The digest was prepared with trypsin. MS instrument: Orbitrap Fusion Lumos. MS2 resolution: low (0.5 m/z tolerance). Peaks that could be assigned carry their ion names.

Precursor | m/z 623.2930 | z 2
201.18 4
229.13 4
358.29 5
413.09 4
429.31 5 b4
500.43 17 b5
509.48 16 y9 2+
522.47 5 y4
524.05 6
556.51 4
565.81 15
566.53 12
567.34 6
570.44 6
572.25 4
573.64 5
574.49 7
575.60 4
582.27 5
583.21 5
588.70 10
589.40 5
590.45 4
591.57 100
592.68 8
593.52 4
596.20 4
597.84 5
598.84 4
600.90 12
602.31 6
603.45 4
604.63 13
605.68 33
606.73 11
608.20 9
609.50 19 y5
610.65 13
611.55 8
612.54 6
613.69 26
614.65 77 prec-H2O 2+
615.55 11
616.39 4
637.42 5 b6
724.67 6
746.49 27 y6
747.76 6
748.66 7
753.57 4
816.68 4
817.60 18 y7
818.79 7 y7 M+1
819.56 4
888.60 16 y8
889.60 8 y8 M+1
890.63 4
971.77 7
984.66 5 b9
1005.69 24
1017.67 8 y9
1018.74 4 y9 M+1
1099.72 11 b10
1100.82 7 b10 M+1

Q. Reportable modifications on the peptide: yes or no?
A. The answer is yes: oxidation on M8.

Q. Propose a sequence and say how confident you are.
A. DLEAAHSM(+15.99)LDK
Match confidence: 99%

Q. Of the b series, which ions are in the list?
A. b4, b5, b6, b9 and b10.

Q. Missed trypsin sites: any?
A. Count: 0.

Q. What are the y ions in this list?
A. y4, y5, y6, y7, y8 and y9.